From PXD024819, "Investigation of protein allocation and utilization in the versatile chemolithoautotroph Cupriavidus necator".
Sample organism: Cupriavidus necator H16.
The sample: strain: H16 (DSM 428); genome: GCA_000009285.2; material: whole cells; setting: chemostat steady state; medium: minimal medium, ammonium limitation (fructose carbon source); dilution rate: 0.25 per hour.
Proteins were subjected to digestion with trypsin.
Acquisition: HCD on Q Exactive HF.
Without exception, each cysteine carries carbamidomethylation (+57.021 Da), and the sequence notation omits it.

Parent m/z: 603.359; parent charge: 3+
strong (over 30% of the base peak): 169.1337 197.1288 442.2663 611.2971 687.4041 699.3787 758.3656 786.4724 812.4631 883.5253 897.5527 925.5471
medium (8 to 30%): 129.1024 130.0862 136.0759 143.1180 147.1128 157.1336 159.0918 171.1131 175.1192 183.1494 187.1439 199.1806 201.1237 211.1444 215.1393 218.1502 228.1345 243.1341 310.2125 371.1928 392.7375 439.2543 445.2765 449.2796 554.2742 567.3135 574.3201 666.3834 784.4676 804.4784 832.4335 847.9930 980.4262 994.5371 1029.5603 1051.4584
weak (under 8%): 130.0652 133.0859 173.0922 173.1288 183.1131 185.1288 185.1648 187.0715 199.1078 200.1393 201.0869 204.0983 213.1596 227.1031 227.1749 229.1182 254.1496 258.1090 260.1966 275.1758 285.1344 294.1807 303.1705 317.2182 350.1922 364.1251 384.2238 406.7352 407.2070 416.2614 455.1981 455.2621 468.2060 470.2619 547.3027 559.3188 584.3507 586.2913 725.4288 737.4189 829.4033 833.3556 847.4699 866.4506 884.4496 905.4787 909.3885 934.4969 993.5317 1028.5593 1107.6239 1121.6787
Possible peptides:
  ISNIRDLLPVLEQVAK	very high
Theoretical neutral mass: 1807.0567 Da | Share of listed intensity explained: 63% | Bond coverage: 13 of 15 | Taxon: Cupriavidus necator | Measured neutral mass: 1807.055 Da | Order not shown by the fragments: N3-R5
Fragment matches:
- y1+, 147.1128
- y2+, 218.1502
- y3+, 317.2182
- y4+, 445.2765
- y5+, 574.3201
- y6+, 687.4041
- y7+, 786.4724
- y8+, 883.5253
- y8++, 442.2663
- y14++, 804.4784
- y15++, 847.9930
- b2+, 201.1237
- b5+, 584.3507
- b6+, 699.3787
- b6++, 350.1922
- b7+, 812.4631
- b7++, 406.7352
- b8+, 925.5471
- b10+, 1121.6787
- y1-H2O+, 129.1024
- y1-NH3+, 130.0862
- y2-H2O+, 200.1393
- b2-H2O+, 183.1131
- b13-H2O++, 737.4189
- a2+, 173.1288
- a7+, 784.4676
- a8+, 897.5527
- int(VA-CO), 143.1180
- int(VA), 171.1131
- int(LP-CO), 183.1494
- int(VL-CO), 185.1648
- int(LL-CO), 199.1806
- int(LP), 211.1444
- int(VL), 213.1596
- int(LE-CO), 215.1393
- int(LL), 227.1749
- int(NI), 228.1345
- int(DL), 229.1182
- int(LE), 243.1341
- int(EQ), 258.1090
- int(LPV), 310.2125
- int(LEQ), 371.1928
- int(DLLP), 439.2543
- int(VLEQ), 470.2619
- int(PVLEQ), 567.3135
- int(PVLEQV), 666.3834
Likely interfering peptide: PVFHTLPEWLAHLETAHPVGIDMGLAR, 5+, precursor 602.32. Ions: y1+ 175.1192, b2+ 197.1288, y4+ 416.2614, y5+ 547.3027, y8+ 832.4335, y10+ 1028.5593